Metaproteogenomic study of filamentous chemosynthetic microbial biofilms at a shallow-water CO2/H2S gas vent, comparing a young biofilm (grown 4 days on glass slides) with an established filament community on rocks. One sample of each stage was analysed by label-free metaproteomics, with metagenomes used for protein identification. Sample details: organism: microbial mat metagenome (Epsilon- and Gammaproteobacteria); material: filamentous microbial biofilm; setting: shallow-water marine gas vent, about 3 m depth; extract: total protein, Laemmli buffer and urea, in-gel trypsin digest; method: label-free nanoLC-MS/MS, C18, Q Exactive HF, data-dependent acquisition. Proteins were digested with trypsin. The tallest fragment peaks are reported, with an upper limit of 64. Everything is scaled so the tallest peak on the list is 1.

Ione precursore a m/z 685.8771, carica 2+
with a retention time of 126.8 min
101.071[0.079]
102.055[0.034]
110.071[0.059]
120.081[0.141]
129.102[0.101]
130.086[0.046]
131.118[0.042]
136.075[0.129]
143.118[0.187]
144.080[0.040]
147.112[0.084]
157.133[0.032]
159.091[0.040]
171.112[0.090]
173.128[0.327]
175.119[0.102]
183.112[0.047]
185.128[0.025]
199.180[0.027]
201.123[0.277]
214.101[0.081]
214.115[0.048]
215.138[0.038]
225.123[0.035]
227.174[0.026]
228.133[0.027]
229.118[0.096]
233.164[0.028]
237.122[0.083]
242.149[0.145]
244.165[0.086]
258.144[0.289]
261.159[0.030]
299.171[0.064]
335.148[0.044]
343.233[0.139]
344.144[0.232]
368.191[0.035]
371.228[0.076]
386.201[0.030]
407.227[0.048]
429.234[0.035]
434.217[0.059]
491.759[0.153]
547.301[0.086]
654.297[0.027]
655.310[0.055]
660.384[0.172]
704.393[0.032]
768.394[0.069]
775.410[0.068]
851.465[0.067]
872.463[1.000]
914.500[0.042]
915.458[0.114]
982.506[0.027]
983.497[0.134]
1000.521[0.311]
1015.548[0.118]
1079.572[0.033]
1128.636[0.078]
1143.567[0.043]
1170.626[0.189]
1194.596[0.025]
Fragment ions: {"175.119": "y1+", "335.148": "y2+", "434.217": "y3+", "547.301": "y4+", "660.384": "y5+", "775.410": "y6+", "872.463": "y7+", "1000.521": "y8+", "1170.626": "y10+", "201.123": "b2+", "258.144": "b3+", "371.228": "b4+", "982.506": "y8-H2O+", "983.497": "y8-NH3+", "491.759": "y8-H2O++", "183.112": "b2-H2O+", "173.128": "a2+", "343.233": "a4+", "143.118": "internal-IG-CO", "171.112": "internal-IG", "199.180": "internal-IL-CO", "227.174": "internal-IL", "229.118": "internal-DI", "242.149": "internal-LQ", "299.171": "internal-GLQ", "101.071": "Q immonium"}
Leading candidate: SIGLQPDILVC(+57.02)R (0.99)
Modified residues: carbamidomethylation on C11 | Formula: C59H103N17O18S | Monoisotopic mass: 1369.7388 Da | Precursor error: +0.6 ppm | Cleavages seen: 10 of 11 | Precursor neutral mass: 1369.740 Da | Residues the ladder does not order: S1-I2